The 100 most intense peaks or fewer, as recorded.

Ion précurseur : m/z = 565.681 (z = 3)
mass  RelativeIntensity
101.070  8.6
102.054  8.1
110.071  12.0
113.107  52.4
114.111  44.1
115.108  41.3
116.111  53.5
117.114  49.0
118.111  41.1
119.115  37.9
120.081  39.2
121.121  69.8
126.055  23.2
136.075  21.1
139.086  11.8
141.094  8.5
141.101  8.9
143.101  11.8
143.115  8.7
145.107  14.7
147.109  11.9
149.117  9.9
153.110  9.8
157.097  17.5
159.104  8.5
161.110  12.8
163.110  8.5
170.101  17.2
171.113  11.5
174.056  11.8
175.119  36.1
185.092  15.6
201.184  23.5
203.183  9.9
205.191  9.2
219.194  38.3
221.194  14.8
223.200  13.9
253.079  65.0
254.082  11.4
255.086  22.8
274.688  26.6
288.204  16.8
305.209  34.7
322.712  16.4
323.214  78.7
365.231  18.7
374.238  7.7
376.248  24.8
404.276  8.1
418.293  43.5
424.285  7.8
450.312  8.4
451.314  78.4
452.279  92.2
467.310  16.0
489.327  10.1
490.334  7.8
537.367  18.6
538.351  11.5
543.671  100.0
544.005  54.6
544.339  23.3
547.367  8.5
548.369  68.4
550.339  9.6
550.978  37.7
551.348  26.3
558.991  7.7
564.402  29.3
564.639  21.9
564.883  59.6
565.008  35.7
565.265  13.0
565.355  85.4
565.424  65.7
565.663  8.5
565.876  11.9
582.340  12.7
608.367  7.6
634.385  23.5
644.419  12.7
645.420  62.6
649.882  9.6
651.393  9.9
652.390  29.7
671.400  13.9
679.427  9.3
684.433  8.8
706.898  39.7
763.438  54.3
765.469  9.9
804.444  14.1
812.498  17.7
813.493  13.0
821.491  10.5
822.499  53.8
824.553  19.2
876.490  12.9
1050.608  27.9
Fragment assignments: y1 +K[+304.2054] 451.314; y2 +P 548.369; y2^2+ 274.688; y3 +P 645.420; y3^2+ 323.214; b1 +[+304.2054]-F 452.279; b2 +V 551.348; b3 +T 652.390; b5 +LG 822.499; b7 +ID 1050.608; b3-H2O 634.385; a1 424.285; cleaved tag 305.209; reporter 113.107; reporter 114.111; reporter 115.108; reporter 116.111; reporter 117.114; reporter 118.111; reporter 119.115; reporter 121.121
Likeliest peptide: [+304.2054]-FVTLGIDPPK[+304.2054] (very strong, 99%)
Elemental formula: C66[13C]14H131N17[15N]2O20 | Calculated mass: 1694.0228 Da | Bonds covered: 7 of 9 | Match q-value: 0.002 | From protein: AAA+ ATPase domain-containing protein (PHATR_28219, B5Y3S3) | Precursor neutral mass: 1694.021 Da | Order not fixed by the main ion series: L4-G5, I6-D7

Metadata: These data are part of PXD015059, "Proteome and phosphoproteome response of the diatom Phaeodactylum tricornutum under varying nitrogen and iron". This sample is of Phaeodactylum tricornutum origin. Digestion enzyme: trypsin. Acquired on LTQ Orbitrap Velos.